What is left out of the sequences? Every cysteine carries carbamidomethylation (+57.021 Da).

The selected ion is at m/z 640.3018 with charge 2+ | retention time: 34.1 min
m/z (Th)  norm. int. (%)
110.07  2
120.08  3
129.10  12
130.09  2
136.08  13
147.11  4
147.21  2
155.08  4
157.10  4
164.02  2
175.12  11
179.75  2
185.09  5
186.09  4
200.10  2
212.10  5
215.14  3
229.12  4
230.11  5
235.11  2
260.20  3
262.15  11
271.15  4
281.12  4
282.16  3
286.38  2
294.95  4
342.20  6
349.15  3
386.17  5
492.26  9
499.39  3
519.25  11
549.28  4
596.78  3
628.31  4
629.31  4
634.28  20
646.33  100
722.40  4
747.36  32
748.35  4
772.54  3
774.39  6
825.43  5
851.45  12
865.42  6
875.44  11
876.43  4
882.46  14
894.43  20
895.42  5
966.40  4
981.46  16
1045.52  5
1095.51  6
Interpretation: SPNSFLDQESR
Est. probability: 0.99
Molecular formula: C53H82N16O21
Mass error: +3.9 ppm
Intensity explained: 38%
Stretches of unproven order: Q8-E9
Matched peaks: immonium F = 120.08; a2 = 157.10; y1 = 175.12; b2 = 185.09; PN internal = 212.10; LD internal = 229.12; SF internal = 235.11; y2 = 262.15; b3-H2O = 281.12; NSF internal = 349.15; b4 = 386.17; y4 = 519.25; y10²⁺ = 596.78; b6-H2O = 628.31; y5 = 634.28; y6 = 747.36; y7-H2O = 876.43; y7 = 894.43; y8 = 981.46; y9 = 1095.51

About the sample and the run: The sample comes from Homo sapiens. Fragmented by HCD.